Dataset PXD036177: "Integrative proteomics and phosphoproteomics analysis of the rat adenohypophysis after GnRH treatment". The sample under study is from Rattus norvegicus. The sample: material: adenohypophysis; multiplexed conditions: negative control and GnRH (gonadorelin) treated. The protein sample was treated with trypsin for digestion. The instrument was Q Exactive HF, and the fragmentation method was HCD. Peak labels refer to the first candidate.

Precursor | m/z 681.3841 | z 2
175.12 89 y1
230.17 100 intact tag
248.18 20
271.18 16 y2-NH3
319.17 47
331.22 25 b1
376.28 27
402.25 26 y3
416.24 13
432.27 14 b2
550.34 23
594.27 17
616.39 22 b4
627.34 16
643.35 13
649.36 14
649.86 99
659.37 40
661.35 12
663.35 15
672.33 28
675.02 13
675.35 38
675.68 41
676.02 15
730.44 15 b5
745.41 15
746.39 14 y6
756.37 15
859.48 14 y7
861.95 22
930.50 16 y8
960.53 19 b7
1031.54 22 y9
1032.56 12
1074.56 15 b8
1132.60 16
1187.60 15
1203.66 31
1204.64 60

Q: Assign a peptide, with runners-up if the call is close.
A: (+229.16)-TTAINTENIR
Estimated confidence: near certain, 99%
Not ruled out: none

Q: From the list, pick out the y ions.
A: y1, y3, y6, y7, y8 and y9.

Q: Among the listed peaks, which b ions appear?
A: b1, b2, b4, b5, b7 and b8.

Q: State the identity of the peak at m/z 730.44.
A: The ion at m/z 730.44 is b5, corresponding to the first 5 residues (TTAIN), charge 1+.